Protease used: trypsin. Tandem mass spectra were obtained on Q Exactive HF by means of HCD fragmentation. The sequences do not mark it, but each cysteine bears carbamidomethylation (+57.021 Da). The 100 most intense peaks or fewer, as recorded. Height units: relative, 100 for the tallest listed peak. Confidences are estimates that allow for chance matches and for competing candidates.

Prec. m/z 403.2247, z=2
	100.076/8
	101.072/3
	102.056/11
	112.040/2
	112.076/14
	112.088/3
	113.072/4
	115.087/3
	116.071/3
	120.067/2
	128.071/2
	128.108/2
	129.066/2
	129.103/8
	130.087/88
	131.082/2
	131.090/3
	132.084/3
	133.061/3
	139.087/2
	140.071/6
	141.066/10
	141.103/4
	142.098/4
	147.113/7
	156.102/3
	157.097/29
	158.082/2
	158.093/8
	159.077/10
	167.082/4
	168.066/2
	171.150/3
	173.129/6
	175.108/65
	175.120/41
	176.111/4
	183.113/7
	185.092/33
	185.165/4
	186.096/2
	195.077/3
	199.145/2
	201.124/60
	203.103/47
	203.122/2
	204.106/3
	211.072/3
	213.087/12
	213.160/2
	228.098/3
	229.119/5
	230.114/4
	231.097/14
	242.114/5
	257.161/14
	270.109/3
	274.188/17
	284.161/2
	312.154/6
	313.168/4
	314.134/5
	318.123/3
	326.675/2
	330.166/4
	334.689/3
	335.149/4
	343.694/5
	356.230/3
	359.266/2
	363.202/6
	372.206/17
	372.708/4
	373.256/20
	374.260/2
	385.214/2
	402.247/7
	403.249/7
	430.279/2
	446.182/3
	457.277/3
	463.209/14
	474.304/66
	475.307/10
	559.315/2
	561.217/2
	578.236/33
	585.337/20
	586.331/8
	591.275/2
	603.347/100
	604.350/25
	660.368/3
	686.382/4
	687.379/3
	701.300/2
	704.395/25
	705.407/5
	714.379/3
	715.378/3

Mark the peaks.
y1 +R	175.120
y2 +V	274.188
y3 +V	373.256
y4 +T	474.304
y5 +E	603.347
y6 +T	704.395
b2 +TT	203.103
y1-NH3	158.093
y2-NH3	257.161
y3-NH3	356.230
y4-NH3	457.277
y5-H2O	585.337
y6-H2O	686.382
y6-H2O(2+)	343.694
b2-H2O	185.092
b3-H2O	314.134
a2	175.108
internal VV-CO	171.150
internal TV-CO	173.129
internal TV-H2O	183.113
internal VV	199.145
internal TV	201.124
internal TE-H2O	213.087
internal TE	231.097
internal ETV-H2O	312.154
internal ETV	330.166
E immonium	102.056
R-NH3 immonium	112.088
a2 13C	176.111
b2-H2O 13C	186.096
b2 13C	204.106
y3 13C	374.260
y4 13C	475.307
y5 13C	604.350
y6-H2O 13C	687.379

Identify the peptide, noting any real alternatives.
TTETVVR, probability 0.99

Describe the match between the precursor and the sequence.
The m/z calculates to 403.2243, so the error is +0.9 ppm.

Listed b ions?
b2.

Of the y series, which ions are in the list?
y1, y2, y3, y4, y5 and y6.